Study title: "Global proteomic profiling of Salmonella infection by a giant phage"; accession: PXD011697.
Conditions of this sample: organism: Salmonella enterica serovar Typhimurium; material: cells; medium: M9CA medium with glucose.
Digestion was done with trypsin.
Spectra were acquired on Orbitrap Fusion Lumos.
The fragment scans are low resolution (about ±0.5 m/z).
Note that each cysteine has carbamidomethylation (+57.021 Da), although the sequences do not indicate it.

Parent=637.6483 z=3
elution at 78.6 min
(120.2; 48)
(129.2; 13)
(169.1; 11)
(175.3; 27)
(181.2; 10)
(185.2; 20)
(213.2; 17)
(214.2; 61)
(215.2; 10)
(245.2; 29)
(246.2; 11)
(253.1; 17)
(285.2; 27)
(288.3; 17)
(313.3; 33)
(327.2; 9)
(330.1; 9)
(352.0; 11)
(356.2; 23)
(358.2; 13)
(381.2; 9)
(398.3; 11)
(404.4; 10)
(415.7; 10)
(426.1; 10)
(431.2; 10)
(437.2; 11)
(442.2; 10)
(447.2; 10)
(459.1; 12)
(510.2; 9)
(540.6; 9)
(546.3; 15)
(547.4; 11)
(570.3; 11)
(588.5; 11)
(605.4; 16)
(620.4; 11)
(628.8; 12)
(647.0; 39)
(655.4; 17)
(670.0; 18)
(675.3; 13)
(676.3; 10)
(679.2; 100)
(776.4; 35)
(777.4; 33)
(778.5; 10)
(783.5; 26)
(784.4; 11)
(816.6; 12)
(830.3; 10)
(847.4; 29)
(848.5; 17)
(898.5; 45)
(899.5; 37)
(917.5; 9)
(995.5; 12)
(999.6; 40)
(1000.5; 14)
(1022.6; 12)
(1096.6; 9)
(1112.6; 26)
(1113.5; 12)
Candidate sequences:
1) GGVVIEPM[+15.9949]LTDQW[+31.9898]YVR | strong
Mass error: -0.7 ppm
Explained intensity: 36%
Neutral mass: 1909.923 Da
Ion assignments:
ion	m/z
y1	175.3
y3	437.2
y4	655.4
y5	783.5
y6	898.5
y7	999.6
y8	1112.6
y10(2+)	679.2
b3	214.2
b4	313.3
b12(2+)	628.8
y5 M+1	784.4
y7 M+1	1000.5
y8 M+1	1113.5